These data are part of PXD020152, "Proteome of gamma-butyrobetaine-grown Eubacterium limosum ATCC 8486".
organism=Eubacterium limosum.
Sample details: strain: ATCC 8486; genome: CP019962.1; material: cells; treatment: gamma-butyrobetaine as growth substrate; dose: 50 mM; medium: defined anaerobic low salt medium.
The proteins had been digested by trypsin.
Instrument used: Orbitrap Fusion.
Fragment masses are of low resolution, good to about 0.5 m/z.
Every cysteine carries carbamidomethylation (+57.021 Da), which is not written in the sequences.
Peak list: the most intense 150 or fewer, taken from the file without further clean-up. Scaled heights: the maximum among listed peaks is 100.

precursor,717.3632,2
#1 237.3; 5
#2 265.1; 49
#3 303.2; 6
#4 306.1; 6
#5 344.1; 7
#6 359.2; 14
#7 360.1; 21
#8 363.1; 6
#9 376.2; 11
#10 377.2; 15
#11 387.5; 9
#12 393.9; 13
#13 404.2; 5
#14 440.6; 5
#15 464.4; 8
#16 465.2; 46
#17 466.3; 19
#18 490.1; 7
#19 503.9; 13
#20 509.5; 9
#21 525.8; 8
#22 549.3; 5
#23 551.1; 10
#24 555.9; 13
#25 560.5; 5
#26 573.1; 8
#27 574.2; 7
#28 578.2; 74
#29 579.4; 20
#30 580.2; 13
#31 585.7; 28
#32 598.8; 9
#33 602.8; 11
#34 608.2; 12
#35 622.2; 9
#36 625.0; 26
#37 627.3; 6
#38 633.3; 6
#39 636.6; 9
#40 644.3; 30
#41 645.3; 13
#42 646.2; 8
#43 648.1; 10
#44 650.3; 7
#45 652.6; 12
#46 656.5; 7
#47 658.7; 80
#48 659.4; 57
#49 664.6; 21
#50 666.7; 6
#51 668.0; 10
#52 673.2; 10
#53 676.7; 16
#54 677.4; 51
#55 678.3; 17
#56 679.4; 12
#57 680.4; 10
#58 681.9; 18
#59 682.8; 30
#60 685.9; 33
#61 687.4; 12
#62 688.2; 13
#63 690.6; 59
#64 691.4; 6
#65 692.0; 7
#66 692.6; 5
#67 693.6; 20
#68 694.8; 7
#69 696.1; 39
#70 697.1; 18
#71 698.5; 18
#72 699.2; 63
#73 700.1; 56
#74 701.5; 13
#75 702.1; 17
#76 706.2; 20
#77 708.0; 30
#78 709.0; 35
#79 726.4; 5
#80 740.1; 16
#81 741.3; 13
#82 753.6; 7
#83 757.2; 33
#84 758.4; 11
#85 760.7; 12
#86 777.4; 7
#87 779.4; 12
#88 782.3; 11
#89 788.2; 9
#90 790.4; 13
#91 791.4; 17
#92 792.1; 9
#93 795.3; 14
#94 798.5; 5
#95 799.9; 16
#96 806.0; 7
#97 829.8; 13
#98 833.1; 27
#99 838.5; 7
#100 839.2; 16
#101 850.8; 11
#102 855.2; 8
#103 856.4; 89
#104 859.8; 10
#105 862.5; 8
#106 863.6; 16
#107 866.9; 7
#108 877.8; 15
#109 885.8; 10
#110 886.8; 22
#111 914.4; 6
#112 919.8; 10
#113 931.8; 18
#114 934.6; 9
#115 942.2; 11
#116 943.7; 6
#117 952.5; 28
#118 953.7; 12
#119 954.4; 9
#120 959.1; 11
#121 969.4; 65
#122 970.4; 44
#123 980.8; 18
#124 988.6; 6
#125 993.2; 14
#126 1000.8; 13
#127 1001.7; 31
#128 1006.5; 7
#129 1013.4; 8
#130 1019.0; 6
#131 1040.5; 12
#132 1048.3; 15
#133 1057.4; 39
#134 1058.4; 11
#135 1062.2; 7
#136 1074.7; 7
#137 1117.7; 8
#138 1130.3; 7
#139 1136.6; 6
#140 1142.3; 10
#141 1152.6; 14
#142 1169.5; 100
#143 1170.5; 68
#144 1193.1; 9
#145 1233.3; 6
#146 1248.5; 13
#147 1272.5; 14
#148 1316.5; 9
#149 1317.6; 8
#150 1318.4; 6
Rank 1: DIDGNEIVIAEFV - 0.99
Formula: C64H100N14O23
Monoisotopic mass: 1432.7086 Da
Mass error: +2.3 ppm
Bonds covered: 8 of 12
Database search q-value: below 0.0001
Neutral mass: 1432.712 Da
Annotation:
ion	m/z
y2	265.1
b3	344.1
y4	465.2
y4 iso1	466.3
y5	578.2
y5 iso1	579.4
b6-NH3	627.3
b6	644.3
b6 iso1	645.3
y6	677.4
y6 iso1	678.3
b7	757.2
b7 iso1	758.4
y7	790.4
b8-H2O	838.5
b8-NH3	839.2
b8	856.4
b9-NH3	952.5
b9-NH3 iso1	953.7
b9	969.4
b9 iso1	970.4
b10	1040.5
b11	1169.5
b11 iso1	1170.5
b12	1316.5
b12 iso1	1317.6